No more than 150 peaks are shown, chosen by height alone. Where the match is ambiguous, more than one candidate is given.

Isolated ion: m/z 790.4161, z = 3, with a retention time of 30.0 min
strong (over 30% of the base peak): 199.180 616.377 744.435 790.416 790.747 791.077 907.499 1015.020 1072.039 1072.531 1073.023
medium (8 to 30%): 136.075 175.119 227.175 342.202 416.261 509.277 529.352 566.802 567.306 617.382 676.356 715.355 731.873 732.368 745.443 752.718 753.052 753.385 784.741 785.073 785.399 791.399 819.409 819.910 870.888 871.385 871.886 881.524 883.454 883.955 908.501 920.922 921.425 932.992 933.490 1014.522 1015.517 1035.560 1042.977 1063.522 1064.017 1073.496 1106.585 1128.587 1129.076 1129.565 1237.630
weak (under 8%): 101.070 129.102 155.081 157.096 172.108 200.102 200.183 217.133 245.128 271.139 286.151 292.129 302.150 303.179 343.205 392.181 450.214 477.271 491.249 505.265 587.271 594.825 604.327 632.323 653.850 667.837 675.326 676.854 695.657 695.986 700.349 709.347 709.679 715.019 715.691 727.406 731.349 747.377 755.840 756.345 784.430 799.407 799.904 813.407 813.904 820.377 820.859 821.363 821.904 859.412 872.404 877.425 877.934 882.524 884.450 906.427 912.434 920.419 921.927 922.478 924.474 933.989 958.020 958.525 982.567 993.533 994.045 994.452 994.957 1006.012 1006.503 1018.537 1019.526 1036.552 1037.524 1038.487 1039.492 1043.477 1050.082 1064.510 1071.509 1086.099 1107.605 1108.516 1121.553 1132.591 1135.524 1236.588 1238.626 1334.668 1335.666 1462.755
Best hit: LLDYVKREDMAQYQSLIQR 99%
PTMs: none; Error: +2.3 ppm; Species: Akkermansia muciniphila
Interpreted peaks: immonium Q at 101.070, immonium Y at 136.075, internal AQ-CO at 172.108, y1 at 175.119, a2 at 199.180, internal AQ at 200.102, a2 13C at 200.183, b2 at 227.175, y2-NH3 at 286.151, internal QY at 292.129, y2 at 303.179, b3 at 342.202, b3 13C at 343.205, internal LDY at 392.181, y3 at 416.261, a4 at 477.271, internal LDYV at 491.249, b4 at 505.265, y8-H2O 2+ at 509.277, y4 at 529.352, b9 2+ at 566.802, b9 2+ 13C at 567.306, b5 at 604.327, y5 at 616.377, y5 13C at 617.382, b10 2+ at 632.323, b11 2+ at 667.837, y17 3+ at 715.019, y17 3+ 13C at 715.355, y17 3+ 13C2 at 715.691, y6-NH3 at 727.406, b12 2+ at 731.873, b12 2+ 13C at 732.368, y6 at 744.435, y6 13C at 745.443, y18 3+ at 752.718, y18 3+ 13C at 753.052, y18 3+ 13C2 at 753.385, parent-NH3 3+ at 784.741, parent-NH3 3+ 13C at 785.073, parent 3+ at 790.416, parent 3+ 13C at 790.747, parent 3+ 13C2 at 791.077, b13 2+ at 813.407, b13 2+ 13C at 813.904, y13 2+ at 819.409, y13 2+ 13C at 819.910, b14 2+ at 877.425, b14 2+ 13C at 877.934, y14 2+ at 883.454, y14 2+ 13C at 883.955, y14 2+ 13C2 at 884.450, y7 at 907.499, y7 13C at 908.501, b15-NH3 2+ at 912.434, y15-NH3 2+ at 924.474, y15 2+ at 932.992, y15 2+ 13C at 933.490, y15 2+ 13C2 at 933.989, y16-NH3 2+ at 1006.012, y16 2+ at 1014.522, y16 2+ 13C at 1015.020, y16 2+ 13C2 at 1015.517, y8-NH3 at 1018.537, y8 at 1035.560, y17-NH3 2+ at 1063.522, y17-NH3 2+ 13C at 1064.017, y17-NH3 2+ 13C2 at 1064.510, y17 2+ at 1072.039, y17 2+ 13C at 1072.531, y9 at 1106.585, y18 2+ at 1128.587, b9 at 1132.591, y10 at 1237.630, y10 13C at 1238.626, b11 at 1334.668, b11 13C at 1335.666, b12 at 1462.755

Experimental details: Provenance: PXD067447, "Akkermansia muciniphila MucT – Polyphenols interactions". The sample was obtained from Akkermansia muciniphila ATCC BAA-835. Sample details: strain: MucT (ATCC BAA-835); material: cells; medium: basal medium; treatment: vehicle control; time: 21 h. Peptides were generated by digestion with trypsin. Fragmentation: HCD; instrument: Orbitrap Exploris 480.